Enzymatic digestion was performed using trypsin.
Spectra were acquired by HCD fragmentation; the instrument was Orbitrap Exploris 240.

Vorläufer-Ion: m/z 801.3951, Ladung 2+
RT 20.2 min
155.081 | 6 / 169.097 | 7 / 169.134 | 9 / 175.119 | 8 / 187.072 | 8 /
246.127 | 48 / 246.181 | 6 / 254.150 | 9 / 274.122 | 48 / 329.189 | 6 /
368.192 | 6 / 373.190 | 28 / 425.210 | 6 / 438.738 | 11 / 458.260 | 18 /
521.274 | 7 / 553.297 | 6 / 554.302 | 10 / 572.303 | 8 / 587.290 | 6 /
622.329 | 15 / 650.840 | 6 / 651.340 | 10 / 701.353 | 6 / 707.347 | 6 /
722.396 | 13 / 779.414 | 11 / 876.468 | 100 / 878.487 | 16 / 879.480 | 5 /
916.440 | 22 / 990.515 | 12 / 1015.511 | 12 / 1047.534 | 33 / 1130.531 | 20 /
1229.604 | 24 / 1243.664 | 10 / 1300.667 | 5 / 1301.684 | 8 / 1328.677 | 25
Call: C[Propionamide]VVVDVSQENPDVK, firm, 99%
Modifications: propionamide on C1 | Formula: C67H112N18O25S | Intensity explained: 45% | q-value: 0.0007 | Measured neutral mass: 1600.776 Da | Cleavage: one end was not made by the enzyme | Order not shown by the fragments: C1-V2, S7-Q8, P11-D12, V13-K14
Assigned peaks: 246.127 -> a2, 246.181 -> y2, 274.122 -> b2, 373.190 -> b3, 458.260 -> y4, 554.302 -> y5-H2O, 572.303 -> y5, 587.290 -> b5, 701.353 -> y6, 916.440 -> y8, 1015.511 -> y9, 1130.531 -> y10, 1229.604 -> y11, 1328.677 -> y12